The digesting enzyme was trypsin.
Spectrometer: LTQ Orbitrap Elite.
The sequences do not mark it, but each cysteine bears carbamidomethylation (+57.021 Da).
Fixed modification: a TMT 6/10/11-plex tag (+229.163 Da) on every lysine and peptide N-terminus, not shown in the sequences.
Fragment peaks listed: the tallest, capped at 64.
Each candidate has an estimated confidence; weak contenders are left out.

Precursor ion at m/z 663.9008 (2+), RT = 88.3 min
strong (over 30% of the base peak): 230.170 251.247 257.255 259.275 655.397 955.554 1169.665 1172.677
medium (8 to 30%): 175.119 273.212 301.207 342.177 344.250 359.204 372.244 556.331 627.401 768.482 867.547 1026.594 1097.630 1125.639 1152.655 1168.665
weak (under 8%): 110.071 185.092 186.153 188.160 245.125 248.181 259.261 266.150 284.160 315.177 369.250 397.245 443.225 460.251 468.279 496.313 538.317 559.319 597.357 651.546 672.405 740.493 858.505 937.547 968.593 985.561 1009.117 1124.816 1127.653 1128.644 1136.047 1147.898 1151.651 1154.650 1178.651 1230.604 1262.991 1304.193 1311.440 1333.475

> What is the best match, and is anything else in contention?
AAPSVIVTPSR, probability 99%

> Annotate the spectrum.
y1 (175.12), y3 (359.20), y4 (460.25), y5 (559.32), y6 (672.41), y8 (858.51), y9 (955.55), y10 (1026.59), b1 (301.21), b2 (372.24), b4 (556.33), b5 (655.40), b6 (768.48), b7 (867.55), b8 (968.59), y2-NH3 (245.13), y3-NH3 (342.18), y4-NH3 (443.23), y9-H2O (937.55), b4-H2O (538.32), a1 (273.21), a2 (344.25), a5 (627.40), int PSV-H2O (266.15), int PSV (284.16), int PSVI (397.25), int PSVIV (496.31), int PSVIVT (597.36), tag ion (230.17)

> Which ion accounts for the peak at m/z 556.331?
Ion: b4. m/z: 556.331. Corresponds to the first 4 residues (AAPS), charge 1+.

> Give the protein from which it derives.
Cilia- and flagella-associated protein 36 (MGAL_10B016340, A0A8B6C0Q6), residues 267 to 277.

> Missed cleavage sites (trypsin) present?
No, none.

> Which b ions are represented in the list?
b1, b2, b4, b5, b6, b7 and b8.